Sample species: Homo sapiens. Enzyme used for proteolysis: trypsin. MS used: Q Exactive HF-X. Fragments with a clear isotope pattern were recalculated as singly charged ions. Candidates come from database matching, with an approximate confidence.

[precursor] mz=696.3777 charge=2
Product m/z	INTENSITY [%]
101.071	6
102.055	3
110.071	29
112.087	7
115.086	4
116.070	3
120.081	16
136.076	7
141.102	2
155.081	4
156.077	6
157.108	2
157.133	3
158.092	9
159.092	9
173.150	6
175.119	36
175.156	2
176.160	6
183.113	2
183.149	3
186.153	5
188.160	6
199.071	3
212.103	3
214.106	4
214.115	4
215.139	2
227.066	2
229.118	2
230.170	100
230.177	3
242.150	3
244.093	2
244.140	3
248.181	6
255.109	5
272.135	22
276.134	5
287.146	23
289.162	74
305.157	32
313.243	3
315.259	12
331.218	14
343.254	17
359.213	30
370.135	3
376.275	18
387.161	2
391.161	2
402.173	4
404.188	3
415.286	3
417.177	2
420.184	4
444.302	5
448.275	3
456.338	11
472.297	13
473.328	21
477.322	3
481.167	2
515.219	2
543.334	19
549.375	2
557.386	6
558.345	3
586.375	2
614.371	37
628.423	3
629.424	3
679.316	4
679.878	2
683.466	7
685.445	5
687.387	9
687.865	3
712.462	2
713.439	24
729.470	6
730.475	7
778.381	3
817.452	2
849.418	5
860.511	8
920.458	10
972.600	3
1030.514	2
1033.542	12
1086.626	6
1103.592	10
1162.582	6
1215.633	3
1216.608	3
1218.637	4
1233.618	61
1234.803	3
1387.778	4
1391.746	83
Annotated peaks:
y1 175.12
y2 289.16
y3 404.19
y5 679.32
y6 778.38
y7 849.42
y8 920.46
y9 1033.54
b1 359.21
b2 472.30
b3 543.33
b4 614.37
b5 713.44
b6 860.51
b8 1103.59
y1-18 157.11
y1-17 158.09
y2-17 272.14
y3-17 387.16
y4-17 515.22
a1 331.22
a2 444.30
a4 586.38
a5 685.45
parent-17^2+ 687.87
parent 1391.75
internal-AAV 242.15
internal-FQD 391.16
imm. Q 101.07
imm. E 102.06
imm. R-17 112.09
imm. F 120.08
tag ion 230.17
Possible peptides:
  [TMT6plex]-EIAAVFQDNR: secure
PTMs: a TMT 6/10/11-plex tag on the N-terminus; Precursor mass error: +0.1 ppm; Intensity explained: 56%; Bonds covered: 9 of 9; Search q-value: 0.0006; Source protein: Large ribosomal subunit protein uL10m (MRPL10, Q7Z7H8); Organism: Homo sapiens; Observed mass: 1390.741 Da